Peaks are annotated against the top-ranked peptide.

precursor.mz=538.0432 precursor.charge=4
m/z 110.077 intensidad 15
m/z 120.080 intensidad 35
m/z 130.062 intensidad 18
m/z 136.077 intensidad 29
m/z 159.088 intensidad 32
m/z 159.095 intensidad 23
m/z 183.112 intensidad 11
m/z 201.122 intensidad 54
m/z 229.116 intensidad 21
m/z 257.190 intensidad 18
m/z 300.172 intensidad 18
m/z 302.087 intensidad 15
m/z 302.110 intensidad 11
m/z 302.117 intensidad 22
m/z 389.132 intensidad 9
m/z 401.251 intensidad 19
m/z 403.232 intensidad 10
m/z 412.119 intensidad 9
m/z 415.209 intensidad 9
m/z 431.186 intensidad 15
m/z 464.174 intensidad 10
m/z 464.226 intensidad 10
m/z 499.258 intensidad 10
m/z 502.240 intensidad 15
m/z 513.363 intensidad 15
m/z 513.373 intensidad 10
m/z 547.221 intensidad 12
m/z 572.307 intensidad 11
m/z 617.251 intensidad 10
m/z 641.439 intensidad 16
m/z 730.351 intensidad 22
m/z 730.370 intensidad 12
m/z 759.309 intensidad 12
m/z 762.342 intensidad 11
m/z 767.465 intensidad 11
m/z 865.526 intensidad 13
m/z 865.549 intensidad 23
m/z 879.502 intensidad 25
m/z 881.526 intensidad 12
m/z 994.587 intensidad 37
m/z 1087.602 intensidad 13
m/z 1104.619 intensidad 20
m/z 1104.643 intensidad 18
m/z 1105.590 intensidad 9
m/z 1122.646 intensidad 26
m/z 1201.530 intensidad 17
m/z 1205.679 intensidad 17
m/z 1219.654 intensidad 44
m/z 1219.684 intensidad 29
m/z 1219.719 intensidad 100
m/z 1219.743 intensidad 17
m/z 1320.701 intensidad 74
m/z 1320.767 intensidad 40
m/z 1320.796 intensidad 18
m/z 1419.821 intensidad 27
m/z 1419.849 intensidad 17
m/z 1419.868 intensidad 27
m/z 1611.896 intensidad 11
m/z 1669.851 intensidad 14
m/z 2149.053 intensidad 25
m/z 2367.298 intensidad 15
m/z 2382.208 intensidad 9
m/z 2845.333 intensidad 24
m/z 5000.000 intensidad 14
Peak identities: 159.095 is imm W | 201.122 is a2 | 229.116 is b2 | 257.190 is y4++ | 431.186 is b4 | 502.240 is int. LSDW | 513.363 is y4 | 617.251 is b5 | 641.439 is y5 | 730.351 is b6 | 865.526 is y7 | 994.587 is y8 | 1104.619 is y9-H2O | 1105.590 is y9-NH3 | 1122.646 is y9 | 1219.684 is y10 | 1320.767 is y11 | 1419.821 is y12
Call: DLSDWLVTPQESHKLRKP
ID confidence: near certain
Modified residues: none
Calculated mass: 2148.1328 Da
Mass error: +5.1 ppm
Share of listed intensity explained: 31%
Bonds covered: 11 of 17
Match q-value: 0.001
Organism: Homo sapiens
Precursor neutral mass: 2148.144 Da
Residues the ladder does not order: D1-L2, S3-D4, S12-H13, L15-P18

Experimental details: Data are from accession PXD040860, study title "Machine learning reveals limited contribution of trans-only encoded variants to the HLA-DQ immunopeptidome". Organism(s): Homo sapiens. The sample: run type: fraction series; strain: IHW09075; material: HLA-homozygous B lymphoblastoid cells; medium: RPMI with 15% fetal bovine serum and sodium pyruvate; extract: HLA-DQ-bound peptides (SPVL3 antibody affinity eluate); fraction: RP-HPLC fraction 23. Data were acquired on peptides that had not been treated with a protease. The mass spectrometer was TripleTOF 5600.